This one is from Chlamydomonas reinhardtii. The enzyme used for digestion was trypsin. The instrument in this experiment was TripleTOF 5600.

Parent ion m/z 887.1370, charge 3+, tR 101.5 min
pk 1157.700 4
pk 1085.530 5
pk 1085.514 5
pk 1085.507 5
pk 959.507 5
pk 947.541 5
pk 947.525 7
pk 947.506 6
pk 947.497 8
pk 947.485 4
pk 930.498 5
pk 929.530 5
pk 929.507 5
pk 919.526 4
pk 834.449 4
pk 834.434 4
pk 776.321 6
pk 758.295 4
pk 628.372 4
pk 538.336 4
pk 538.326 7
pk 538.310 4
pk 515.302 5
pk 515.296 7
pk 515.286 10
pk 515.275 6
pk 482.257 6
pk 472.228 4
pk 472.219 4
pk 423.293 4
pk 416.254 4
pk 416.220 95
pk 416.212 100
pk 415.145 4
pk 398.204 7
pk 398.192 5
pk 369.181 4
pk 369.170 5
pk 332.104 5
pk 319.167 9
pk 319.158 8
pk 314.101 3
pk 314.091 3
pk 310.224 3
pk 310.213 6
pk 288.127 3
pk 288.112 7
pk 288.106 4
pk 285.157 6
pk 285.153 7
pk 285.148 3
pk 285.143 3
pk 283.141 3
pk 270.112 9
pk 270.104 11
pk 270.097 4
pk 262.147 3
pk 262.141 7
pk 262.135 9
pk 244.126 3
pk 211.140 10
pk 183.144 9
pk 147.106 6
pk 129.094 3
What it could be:
* MTNGLLFGLPIVLDTDSEDIVPGDK, probability 0.90
Modified residues: none | Chemical formula: C118H191N27O40S | Mass error: +16.1 ppm | Share of listed intensity explained: 35% | Order not fixed by the main ion series: M1-G8, P10-D19, D24-K25
Ion assignments: 416.212 y4, 515.286 y5, 270.112 int PGD, 319.158 y3, 262.141 y2, 398.204 y4-H2O, 538.326 int PIVLD, 285.157 int NGL, 310.213 int PIV, 947.506 b9, 929.507 b9-H2O, 369.181 int VPGD, 628.372 y6, 834.434 b8, 244.126 y2-H2O